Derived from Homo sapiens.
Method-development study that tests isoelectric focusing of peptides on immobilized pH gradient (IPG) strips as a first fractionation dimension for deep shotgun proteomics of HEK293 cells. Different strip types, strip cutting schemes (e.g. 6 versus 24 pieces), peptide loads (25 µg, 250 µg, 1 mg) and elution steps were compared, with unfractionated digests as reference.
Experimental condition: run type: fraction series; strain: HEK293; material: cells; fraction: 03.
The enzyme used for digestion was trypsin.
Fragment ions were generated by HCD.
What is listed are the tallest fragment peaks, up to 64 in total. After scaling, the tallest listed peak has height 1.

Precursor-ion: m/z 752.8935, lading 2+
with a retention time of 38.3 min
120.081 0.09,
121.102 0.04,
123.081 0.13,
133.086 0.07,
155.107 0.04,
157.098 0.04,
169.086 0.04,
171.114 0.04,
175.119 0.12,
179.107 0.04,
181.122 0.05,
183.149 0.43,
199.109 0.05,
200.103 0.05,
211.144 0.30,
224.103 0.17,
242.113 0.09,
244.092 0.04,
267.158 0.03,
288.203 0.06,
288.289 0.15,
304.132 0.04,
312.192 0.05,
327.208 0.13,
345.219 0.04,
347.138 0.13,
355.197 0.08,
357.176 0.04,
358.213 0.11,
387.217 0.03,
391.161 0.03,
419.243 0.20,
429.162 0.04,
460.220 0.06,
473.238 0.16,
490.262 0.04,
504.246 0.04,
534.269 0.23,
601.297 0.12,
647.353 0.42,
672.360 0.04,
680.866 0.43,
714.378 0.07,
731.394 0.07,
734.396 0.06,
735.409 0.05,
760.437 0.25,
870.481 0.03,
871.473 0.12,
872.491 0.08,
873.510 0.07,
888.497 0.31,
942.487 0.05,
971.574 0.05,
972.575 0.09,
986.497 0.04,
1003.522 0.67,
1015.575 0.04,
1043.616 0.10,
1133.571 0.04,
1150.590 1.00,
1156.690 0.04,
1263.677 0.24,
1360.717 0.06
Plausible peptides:
- (carb)-TPLFDQIIDMLR | confident
Chemical formula: C67H109N17O20S | Calculated monoisotopic mass: 1503.7756 Da | Source protein: Delta-1-pyrroline-5-carboxylate synthase (ALDH18A1, P54886) | Position in protein: 627-638 | Protein's organism: Homo sapiens | Neutral mass: 1503.772 Da
Annotated peaks: immonium F 120.081 | y1 175.119 | internal PL-CO 183.149 | internal PL 211.144 | b2-H2O 224.103 | b2 242.113 | internal DQ 244.092 | y2 288.203 | b3 355.197 | internal DQI 357.176 | internal PLF 358.213 | internal FDQ 391.161 | y3 419.243 | internal PLFD 473.238 | internal LFDQ 504.246 | y4 534.269 | internal PLFDQ 601.297 | y5 647.353 | y11-NH3++ 672.360 | y11++ 680.866 | internal PLFDQI 714.378 | y6 760.437 | y7-H2O 870.481 | y7-NH3 871.473 | y7 888.497 | y8-NH3 986.497 | y8 1003.522 | y9-NH3 1133.571 | y9 1150.590 | y10 1263.677 | y11 1360.717